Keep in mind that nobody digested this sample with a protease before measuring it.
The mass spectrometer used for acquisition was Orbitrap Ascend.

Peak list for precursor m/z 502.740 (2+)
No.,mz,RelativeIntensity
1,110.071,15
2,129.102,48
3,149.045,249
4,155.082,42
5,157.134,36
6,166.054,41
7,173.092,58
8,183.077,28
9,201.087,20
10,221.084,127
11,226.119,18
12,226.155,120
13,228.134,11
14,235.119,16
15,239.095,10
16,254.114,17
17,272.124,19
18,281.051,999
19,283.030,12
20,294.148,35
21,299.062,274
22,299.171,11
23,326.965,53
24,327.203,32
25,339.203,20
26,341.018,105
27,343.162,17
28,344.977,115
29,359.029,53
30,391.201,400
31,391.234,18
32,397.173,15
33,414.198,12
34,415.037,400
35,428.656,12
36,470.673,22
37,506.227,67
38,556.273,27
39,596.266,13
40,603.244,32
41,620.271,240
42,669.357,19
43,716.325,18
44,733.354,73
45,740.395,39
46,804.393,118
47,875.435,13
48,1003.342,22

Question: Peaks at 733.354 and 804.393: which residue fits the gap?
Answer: They sit 71.039 apart, and that matches alanine (A) (residue mass 71.037).

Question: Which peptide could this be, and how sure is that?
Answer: EAALNDPKM(ox), 99%

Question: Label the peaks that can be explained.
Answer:
166.054,y1
173.092,a2
183.077,b2-H2O
201.087,b2
254.114,b3-H2O
272.124,b3
294.148,y2
299.171,int(ALN)
327.203,y3-CH4SO
343.162,int(LND)
391.201,y3
414.198,int(ALND)
506.227,y4
556.273,y5-CH4SO
596.266,b6-H2O
603.244,y5-NH3
620.271,y5
669.357,y6-CH4SO
716.325,y6-NH3
733.354,y6
740.395,y7-CH4SO
804.393,y7
875.435,y8

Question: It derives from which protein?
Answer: Cullin-1 (CUL1, Q13616), residues 357 to 365.

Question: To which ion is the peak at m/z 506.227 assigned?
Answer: m/z: 506.227 | Ion: y4 | Description: the last 4 residues (DPKM), charge 1+